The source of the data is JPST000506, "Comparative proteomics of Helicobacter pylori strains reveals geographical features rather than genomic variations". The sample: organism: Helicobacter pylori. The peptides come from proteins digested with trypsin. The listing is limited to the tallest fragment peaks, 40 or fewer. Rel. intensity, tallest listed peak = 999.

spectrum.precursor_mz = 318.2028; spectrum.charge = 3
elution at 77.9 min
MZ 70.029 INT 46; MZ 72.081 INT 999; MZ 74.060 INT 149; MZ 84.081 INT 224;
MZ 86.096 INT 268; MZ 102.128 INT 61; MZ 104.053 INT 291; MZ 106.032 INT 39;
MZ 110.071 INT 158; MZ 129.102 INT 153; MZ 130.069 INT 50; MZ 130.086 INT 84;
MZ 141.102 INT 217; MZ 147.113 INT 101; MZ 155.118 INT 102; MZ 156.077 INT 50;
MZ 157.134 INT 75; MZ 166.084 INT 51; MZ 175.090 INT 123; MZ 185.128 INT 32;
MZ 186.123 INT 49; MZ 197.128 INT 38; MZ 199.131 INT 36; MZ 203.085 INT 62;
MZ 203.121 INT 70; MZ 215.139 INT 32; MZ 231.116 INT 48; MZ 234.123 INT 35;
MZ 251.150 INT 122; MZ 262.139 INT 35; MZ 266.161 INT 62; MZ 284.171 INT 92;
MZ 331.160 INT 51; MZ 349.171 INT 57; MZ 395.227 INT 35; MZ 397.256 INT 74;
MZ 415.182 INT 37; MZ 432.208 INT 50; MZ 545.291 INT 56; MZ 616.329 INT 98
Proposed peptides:
- (+57.02)-KITGVLHK (possible, 55%)
- K(+57.02)ITGVLHK (unlikely, 20%)
- none of these (unlikely, 25%)
Measured neutral mass: 951.587 Da
Explained peaks, taking the likeliest candidate:
MZ 70.029 INT 46 (?); MZ 72.081 INT 999 (immonium V); MZ 74.060 INT 149 (y1^2); MZ 84.081 INT 224 (immonium K-17);
MZ 86.096 INT 268 (immonium L/I); MZ 102.128 INT 61 (?); MZ 104.053 INT 291 (?); MZ 106.032 INT 39 (?);
MZ 110.071 INT 158 (immonium H); MZ 129.102 INT 153 (y1-18); MZ 130.069 INT 50 (?); MZ 130.086 INT 84 (y1-17);
MZ 141.102 INT 217 (b2-18^2); MZ 147.113 INT 101 (y1); MZ 155.118 INT 102 (?); MZ 156.077 INT 50 (?);
MZ 157.134 INT 75 (?); MZ 166.084 INT 51 (?); MZ 175.090 INT 123 (?); MZ 185.128 INT 32 (?);
MZ 186.123 INT 49 (b1); MZ 197.128 INT 38 (internal IT-18); MZ 199.131 INT 36 (y3^2); MZ 203.085 INT 62 (?);
MZ 203.121 INT 70 (?); MZ 215.139 INT 32 (internal IT); MZ 231.116 INT 48 (?); MZ 234.123 INT 35 (?);
MZ 251.150 INT 122 (internal LH); MZ 262.139 INT 35 (?); MZ 266.161 INT 62 (y2-18); MZ 284.171 INT 92 (y2);
MZ 331.160 INT 51 (?); MZ 349.171 INT 57 (?); MZ 395.227 INT 35 (?); MZ 397.256 INT 74 (y3);
MZ 415.182 INT 37 (?); MZ 432.208 INT 50 (?); MZ 545.291 INT 56 (?); MZ 616.329 INT 98 (?)